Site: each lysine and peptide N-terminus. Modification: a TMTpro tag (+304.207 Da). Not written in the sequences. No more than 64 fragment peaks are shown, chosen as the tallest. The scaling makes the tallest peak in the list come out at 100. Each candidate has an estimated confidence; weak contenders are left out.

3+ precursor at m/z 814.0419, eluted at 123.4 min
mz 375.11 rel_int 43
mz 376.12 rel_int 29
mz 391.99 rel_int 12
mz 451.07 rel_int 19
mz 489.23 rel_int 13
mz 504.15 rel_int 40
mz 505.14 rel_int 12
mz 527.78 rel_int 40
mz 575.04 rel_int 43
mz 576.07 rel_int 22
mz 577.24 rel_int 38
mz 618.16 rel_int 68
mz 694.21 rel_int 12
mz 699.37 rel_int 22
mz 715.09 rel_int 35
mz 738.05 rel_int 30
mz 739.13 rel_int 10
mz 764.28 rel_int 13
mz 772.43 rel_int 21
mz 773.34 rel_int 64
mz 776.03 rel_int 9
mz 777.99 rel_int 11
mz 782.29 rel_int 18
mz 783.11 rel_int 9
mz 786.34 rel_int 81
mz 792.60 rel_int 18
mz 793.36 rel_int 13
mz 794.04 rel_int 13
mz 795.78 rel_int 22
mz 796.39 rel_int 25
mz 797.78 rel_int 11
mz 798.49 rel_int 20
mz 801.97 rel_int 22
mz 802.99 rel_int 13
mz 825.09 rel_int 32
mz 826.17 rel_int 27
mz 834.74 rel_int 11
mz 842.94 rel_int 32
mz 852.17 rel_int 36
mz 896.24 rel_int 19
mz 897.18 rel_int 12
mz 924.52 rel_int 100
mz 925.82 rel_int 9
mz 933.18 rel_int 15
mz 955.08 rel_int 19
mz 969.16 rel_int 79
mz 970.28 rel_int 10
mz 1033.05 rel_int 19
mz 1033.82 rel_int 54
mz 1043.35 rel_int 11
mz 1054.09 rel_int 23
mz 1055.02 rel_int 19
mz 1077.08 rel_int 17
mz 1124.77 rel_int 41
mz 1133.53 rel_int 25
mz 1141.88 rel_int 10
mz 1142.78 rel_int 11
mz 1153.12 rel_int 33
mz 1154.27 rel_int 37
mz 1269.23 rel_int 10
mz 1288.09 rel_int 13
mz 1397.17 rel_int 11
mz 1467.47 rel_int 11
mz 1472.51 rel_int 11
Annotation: [(375.11, "y3"), (504.15, "y4"), (575.04, "y5"), (738.05, "y6"), (825.09, "y7"), (896.24, "y8"), (1043.35, "y9"), (955.08, "b5"), (1054.09, "b6"), (1153.12, "b7"), (699.37, "b9++"), (772.43, "b10++"), (852.17, "b12++"), (933.18, "b13++"), (969.16, "b14++"), (1033.82, "b15++"), (1077.08, "b16++"), (1133.53, "b17++"), (842.94, "b12-H2O++"), (391.99, "a1"), (694.21, "y12++ or b3-NH3"), (505.14, "y4 13C"), (576.07, "y5 13C"), (739.13, "y6 13C"), (897.18, "y8 13C"), (1055.02, "b6 13C")]
Best match: DQYDEVVDEM(+15.99)ASYAESLR, probability 0.99
Monoisotopic mass: 2439.1072 Da
Error: -1.4 ppm
Intensity explained: 43%
Bonds covered: 12 of 17
Observed mass: 2439.104 Da
Residues the ladder does not order: D1-E5, D8-E9

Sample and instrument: The sample under study is from Bacillus phage SPO1. Proteins were subjected to digestion with trypsin. Fragmentation: CID; instrument: Orbitrap Eclipse. Fragment tolerance: 0.5 m/z.